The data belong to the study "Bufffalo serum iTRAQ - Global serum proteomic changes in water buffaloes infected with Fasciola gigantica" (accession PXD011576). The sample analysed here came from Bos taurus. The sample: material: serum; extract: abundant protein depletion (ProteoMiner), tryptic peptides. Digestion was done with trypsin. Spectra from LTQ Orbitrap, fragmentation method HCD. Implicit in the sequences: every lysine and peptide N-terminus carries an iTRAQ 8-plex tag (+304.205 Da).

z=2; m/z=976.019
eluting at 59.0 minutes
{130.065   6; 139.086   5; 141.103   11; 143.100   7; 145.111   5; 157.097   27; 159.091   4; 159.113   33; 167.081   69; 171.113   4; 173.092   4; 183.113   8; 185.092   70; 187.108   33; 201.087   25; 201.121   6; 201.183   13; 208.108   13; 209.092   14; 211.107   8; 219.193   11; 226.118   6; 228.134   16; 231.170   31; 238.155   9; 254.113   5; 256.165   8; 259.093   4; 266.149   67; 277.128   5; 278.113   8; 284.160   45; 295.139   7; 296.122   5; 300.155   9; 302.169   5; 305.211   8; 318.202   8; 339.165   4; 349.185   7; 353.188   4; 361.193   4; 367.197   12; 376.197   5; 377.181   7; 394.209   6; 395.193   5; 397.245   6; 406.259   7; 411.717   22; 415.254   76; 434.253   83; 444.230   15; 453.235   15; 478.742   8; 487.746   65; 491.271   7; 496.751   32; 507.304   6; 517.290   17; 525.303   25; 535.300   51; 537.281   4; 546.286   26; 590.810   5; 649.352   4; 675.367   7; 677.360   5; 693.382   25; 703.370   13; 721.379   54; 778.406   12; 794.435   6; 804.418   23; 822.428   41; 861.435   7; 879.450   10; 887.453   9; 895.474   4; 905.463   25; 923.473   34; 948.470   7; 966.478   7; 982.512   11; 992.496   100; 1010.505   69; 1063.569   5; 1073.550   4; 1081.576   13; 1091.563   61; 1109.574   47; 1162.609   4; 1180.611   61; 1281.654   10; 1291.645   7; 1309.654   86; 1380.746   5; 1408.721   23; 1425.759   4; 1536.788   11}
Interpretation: ETWTTSVAEVQPSVL
How sure: 0.99
Formula: C80[13C]7H139N20[15N]O29
Intensity explained: 74%
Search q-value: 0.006
Species: Bos taurus
Termini: one end was not made by the enzyme
Residues whose order the peaks leave open: V14-L15
Annotation:
- 231.170: y2
- 318.202: y3
- 415.254: y4
- 434.253: b1
- 535.300: b2
- 721.379: b3
- 822.428: b4
- 923.473: b5
- 1010.505: b6
- 1109.574: b7
- 1180.611: b8
- 1309.654: b9
- 1408.721: b10
- 1536.788: b11
- 397.245: y4-H2O
- 525.303: y5-H2O
- 517.290: b2-H2O
- 703.370: b3-H2O
- 804.418: b4-H2O
- 905.463: b5-H2O
- 992.496: b6-H2O
- 1091.563: b7-H2O
- 1162.609: b8-H2O
- 1291.645: b9-H2O
- 406.259: a1
- 507.304: a2
- 693.382: a3
- 794.435: a4
- 895.474: a5
- 982.512: a6
- 1081.576: a7
- 1281.654: a9
- 157.097: int. PS-CO
- 159.113: int. SV-CO
- 167.081: int. PS-H2O
- 171.113: int. VA
- 173.092: int. AE-CO
- 185.092: int. PS
- 187.108: int. SV
- 201.087: int. AE
- 226.118: int. QP
- 228.134: int. VQ
- 266.149: int. PSV-H2O
- 284.160: int. PSV
- 300.155: int. VAE
- 159.091: W immonium
- 305.211: tag ion